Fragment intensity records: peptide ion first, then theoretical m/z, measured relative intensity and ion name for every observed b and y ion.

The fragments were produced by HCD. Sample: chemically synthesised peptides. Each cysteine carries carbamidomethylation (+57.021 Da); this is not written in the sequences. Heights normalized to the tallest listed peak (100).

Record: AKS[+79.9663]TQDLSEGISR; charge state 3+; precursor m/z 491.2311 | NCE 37
175.119 35 y(1)
200.139 20 b(2)
262.151 26 y(2)
356.139 4 b(6)^2
375.235 9 y(3)
432.257 100 y(4)
561.299 48 y(5)
648.331 89 y(6)
711.271 24 b(6)
761.415 5 y(7)
876.442 3 y(8)

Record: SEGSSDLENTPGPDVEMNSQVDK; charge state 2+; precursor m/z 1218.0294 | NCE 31
147.113 4 y(1)
217.082 4 b(2)
262.140 11 y(2)
274.103 4 b(3)
361.135 4 b(4)
361.208 10 y(3)
448.167 2 b(5)
489.267 3 y(4)
563.194 9 b(6)
576.299 10 y(5)
676.278 7 b(7)
690.342 15 y(6)
708.327 7 y(13)^2
805.321 11 b(8)
821.382 17 y(7)
919.364 4 b(9)
950.425 17 y(8)
1020.412 12 b(10)
1049.493 11 y(9)
1164.520 1 y(10)
1174.513 1 y(22)^2
1261.573 14 y(11)
1271.539 2 b(13)
1318.594 12 y(12)
1415.647 100 y(13)
1516.695 9 y(14)
1630.738 8 y(15)
1759.780 3 y(16)

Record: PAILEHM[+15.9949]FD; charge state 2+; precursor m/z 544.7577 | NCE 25
169.097 100 b(2)
281.113 19 y(2)
282.181 62 b(3)
331.187 6 b(6)^2
395.265 14 b(4)
404.705 72 b(7)^2
428.149 17 y(3)
478.239 57 b(8)^2
524.308 23 b(5)
565.208 26 y(4)
661.367 24 b(6)
694.250 23 y(5)
807.334 48 y(6)
920.418 56 y(7)
991.455 30 y(8)

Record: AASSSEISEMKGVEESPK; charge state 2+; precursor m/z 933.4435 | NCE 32
143.081 20 b(2)
147.113 20 y(1)
230.114 20 b(3)
244.166 100 y(2)
331.198 30 y(3)
460.240 10 y(4)
533.220 20 b(6)
589.283 30 y(5)
646.304 10 b(7)
745.373 60 y(7)
775.374 30 y(14)^2
818.890 10 y(15)^2
862.406 50 y(16)^2
873.468 40 y(8)
1004.508 40 y(9)
1133.551 30 y(10)
1220.583 100 y(11)
1333.667 40 y(12)
1462.709 10 y(13)
1549.741 20 y(14)

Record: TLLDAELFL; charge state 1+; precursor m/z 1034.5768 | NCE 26
215.139 21 b(2)
279.170 11 y(2)
328.223 8 b(3)
443.250 18 b(4)
514.287 24 b(5)
643.330 100 b(6)
756.414 72 b(7)
903.482 51 b(8)

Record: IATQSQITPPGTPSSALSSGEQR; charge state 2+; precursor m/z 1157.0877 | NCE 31
175.119 3 y(1)
185.128 4 b(2)
286.176 2 b(3)
303.178 5 y(2)
414.235 4 b(4)
432.220 2 y(3)
489.242 2 y(4)
501.267 3 b(5)
576.274 4 y(5)
629.325 16 b(6)
663.306 8 y(6)
687.336 2 y(14)^2
735.863 28 y(15)^2
742.409 6 b(7)
776.390 3 y(7)
786.387 1 y(16)^2
843.457 5 b(8)
847.427 2 y(8)
934.459 2 y(9)
940.510 2 b(9)
1118.544 24 y(11)
1219.591 2 y(12)
1276.613 7 y(13)
1373.666 12 y(14)
1470.718 100 y(15)
1571.766 27 y(16)
1684.850 6 y(17)
1899.941 1 y(19)

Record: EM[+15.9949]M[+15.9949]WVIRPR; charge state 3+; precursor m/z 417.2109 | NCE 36
175.119 34 y(1)
214.640 6 y(3)^2
271.182 38 y(4)^2
272.172 43 y(2)
320.716 95 y(5)^2
413.756 100 y(6)^2
428.273 8 y(3)
487.274 20 y(7)^2
541.357 20 y(4)
640.425 23 y(5)

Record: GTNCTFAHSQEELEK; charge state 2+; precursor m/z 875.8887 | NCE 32
147.113 64 y(1)
159.076 14 b(2)
276.155 59 y(2)
389.239 54 y(3)
518.282 26 y(4)
609.293 13 y(10)^2
739.833 16 y(12)^2
796.854 36 y(13)^2
862.415 79 y(7)
889.362 30 b(8)
976.394 21 b(9)
999.474 100 y(8)
1070.511 67 y(9)
1217.580 51 y(10)
1233.495 17 b(11)
1318.627 42 y(11)
1362.538 31 b(12)
1475.622 20 b(13)
1478.658 13 y(12)
1604.665 16 b(14)

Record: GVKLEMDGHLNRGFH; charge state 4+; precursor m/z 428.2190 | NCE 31
156.077 100 y(1)
157.097 13 b(2)
264.163 1 b(5)^2
285.192 4 b(3)
294.156 28 y(7)^3
303.145 4 y(2)
313.163 58 y(8)^3
315.659 8 y(5)^2
351.506 6 y(9)^3
360.167 5 y(3)
372.201 49 y(6)^2
395.186 5 y(10)^3
398.276 18 b(4)
440.730 31 y(7)^2
469.241 57 y(8)^2
469.910 2 b(13)^3
475.895 6 y(12)^3
484.237 2 b(9)^2
516.268 5 y(4)
518.593 29 y(13)^3
518.933 26 b(14)^3
526.755 54 y(9)^2
527.319 21 b(5)
592.275 47 y(10)^2
630.311 23 y(5)
656.796 36 y(11)^2
713.338 22 y(12)^2
743.395 26 y(6)
773.386 3 b(7)
830.408 1 b(8)
880.454 2 y(7)
937.475 3 y(8)
1052.502 2 y(9)

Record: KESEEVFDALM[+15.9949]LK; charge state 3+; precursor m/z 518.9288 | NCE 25
147.113 3 y(1)
173.092 10 b(3)^2
258.145 2 b(2)
260.197 4 y(2)
260.662 1 y(4)^2
296.180 3 y(5)^2
302.135 3 b(5)^2
351.669 4 b(6)^2
353.694 4 y(6)^2
407.232 10 y(3)
425.203 2 b(7)^2
427.228 30 y(7)^2
474.219 5 b(4)
482.717 3 b(8)^2
518.235 2 b(9)^2
520.316 26 y(4)
591.353 39 y(5)
603.262 56 b(5)
648.295 1 b(11)^2
702.330 100 b(6)
706.380 78 y(6)
849.399 8 b(7)
853.449 33 y(7)
952.517 1 y(8)
964.426 8 b(8)
1035.463 3 b(9)

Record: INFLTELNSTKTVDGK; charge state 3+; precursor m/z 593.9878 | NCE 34
147.113 18 y(1)
204.134 64 y(2)
228.134 100 b(2)
319.161 36 y(3)
375.203 42 b(3)
418.230 15 y(4)
475.251 9 y(9)^2
488.287 4 b(4)
519.277 24 y(5)
531.793 20 y(10)^2
596.314 17 y(11)^2
631.343 3 b(11)^2
646.838 54 y(12)^2
703.380 21 y(13)^2
718.377 3 b(6)
748.420 15 y(7)
776.914 12 y(14)^2
817.425 7 b(15)^2
833.936 7 y(15)^2
835.452 26 y(8)
949.495 39 y(9)
1062.579 25 y(10)
1191.622 11 y(11)
1292.669 18 y(12)
1405.753 3 y(13)

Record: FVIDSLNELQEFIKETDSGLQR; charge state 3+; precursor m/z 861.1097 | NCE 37
175.119 64 y(1)
247.144 78 b(2)
303.178 9 y(2)
473.283 11 y(4)
517.267 7 y(9)^2
560.315 100 y(5)
647.344 6 y(11)^2
675.342 19 y(6)
711.865 5 y(12)^2
775.894 4 y(13)^2
776.390 41 y(7)
832.436 16 y(14)^2
905.432 46 y(8)
1010.521 5 y(17)^2
1033.527 68 y(9)
1111.550 5 y(19)^2
1146.611 34 y(10)
1293.680 37 y(11)
1422.722 31 y(12)
1550.781 16 y(13)
1663.865 14 y(14)

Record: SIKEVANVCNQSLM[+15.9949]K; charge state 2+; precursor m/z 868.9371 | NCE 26
147.113 7 y(1)
294.148 33 y(2)
329.218 7 b(3)
407.232 10 y(3)
458.261 76 b(4)
494.264 29 y(4)
557.329 60 b(5)
622.323 5 y(5)
628.366 31 b(6)
736.366 7 y(6)
742.409 10 b(7)
768.879 100 y(13)^2
841.478 24 b(8)
896.396 64 y(7)
995.465 33 y(8)
1109.508 45 y(9)
1180.545 79 y(10)
1243.610 7 b(11)
1279.613 45 y(11)
1408.656 36 y(12)